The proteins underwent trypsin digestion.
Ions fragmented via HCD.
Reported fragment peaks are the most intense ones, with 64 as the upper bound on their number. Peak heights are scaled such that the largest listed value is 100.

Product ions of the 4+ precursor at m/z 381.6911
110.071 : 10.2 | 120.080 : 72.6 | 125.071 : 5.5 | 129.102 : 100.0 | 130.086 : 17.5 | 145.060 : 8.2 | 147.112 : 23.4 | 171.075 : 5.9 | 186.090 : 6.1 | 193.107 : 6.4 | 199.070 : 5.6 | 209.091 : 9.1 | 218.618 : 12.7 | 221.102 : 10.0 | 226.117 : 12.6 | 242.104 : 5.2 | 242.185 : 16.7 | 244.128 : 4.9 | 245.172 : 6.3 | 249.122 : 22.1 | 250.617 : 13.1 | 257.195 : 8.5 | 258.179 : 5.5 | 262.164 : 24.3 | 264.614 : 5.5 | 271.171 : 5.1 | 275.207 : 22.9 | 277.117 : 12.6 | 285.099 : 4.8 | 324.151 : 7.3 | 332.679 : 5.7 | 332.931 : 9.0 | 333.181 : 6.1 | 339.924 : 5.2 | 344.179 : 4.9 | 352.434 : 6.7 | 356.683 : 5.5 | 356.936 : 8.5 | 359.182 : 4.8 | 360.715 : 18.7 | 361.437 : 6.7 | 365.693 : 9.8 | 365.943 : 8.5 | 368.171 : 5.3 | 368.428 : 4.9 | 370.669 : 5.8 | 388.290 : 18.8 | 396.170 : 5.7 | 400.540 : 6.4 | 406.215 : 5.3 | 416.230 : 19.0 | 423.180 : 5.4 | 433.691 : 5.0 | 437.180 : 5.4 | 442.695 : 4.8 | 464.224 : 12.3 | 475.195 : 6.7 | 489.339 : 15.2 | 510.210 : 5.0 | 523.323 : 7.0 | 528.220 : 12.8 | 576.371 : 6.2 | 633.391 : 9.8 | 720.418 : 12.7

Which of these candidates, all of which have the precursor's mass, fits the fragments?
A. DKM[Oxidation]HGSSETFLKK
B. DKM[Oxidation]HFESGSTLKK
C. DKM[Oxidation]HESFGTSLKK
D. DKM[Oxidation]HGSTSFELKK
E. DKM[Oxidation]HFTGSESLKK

Selected: B, DKM[Oxidation]HFESGSTLKK. How many b and y ions match? 6 for A, 12 for B, 8 for C, 6 for D and 6 for E.

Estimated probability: 99%
Peak assignments: immonium H = 110.071, immonium F = 120.080, y1-H2O = 129.102, y1-NH3 = 130.086, int SG = 145.060, y1 = 147.112, b2-H2O = 226.117, int LK = 242.185, b2 = 244.128, y4++ = 245.172, int FE-CO = 249.122, y2-H2O = 257.195, y2-NH3 = 258.179, b4++ = 264.614, y2 = 275.207, int FE = 277.117, int M[Oxidation]H = 285.099, y7++ = 360.715, p-CH4SO++++ = 365.693, p-CH4SO++++ isotope = 365.943, y3 = 388.290, y8-H2O++ = 416.230, b7-H2O++ = 437.180, b4-CH4SO = 464.224, y4 = 489.339, b4-H2O = 510.210, b4 = 528.220, y5 = 576.371, y6 = 633.391, y7 = 720.418